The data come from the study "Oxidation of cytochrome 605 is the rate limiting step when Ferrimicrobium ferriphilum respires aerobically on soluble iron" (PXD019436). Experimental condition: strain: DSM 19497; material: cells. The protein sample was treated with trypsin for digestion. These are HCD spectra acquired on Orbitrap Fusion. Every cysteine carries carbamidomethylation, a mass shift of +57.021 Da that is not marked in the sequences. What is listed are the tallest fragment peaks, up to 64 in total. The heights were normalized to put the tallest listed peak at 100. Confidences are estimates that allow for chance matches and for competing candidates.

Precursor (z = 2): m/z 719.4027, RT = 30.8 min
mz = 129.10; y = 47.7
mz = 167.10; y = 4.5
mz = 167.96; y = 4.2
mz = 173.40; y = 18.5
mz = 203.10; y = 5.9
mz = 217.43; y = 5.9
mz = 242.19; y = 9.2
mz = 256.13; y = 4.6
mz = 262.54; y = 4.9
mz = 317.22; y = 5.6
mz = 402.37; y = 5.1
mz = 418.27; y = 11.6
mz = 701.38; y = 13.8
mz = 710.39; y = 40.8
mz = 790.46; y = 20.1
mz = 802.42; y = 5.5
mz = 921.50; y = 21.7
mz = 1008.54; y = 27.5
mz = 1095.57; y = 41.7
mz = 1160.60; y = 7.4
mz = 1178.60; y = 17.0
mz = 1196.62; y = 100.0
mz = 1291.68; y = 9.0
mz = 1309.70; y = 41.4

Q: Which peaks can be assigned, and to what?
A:
y1-H2O	129.10
b2	242.19
y3	317.22
y4	418.27
prec-H2O²⁺	710.39
y8	790.46
y9	921.50
y10	1008.54
y11	1095.57
b12-H2O	1160.60
b12	1178.60
y12	1196.62
y13	1309.70

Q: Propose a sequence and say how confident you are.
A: KLTSSMATSLTGLK [firm]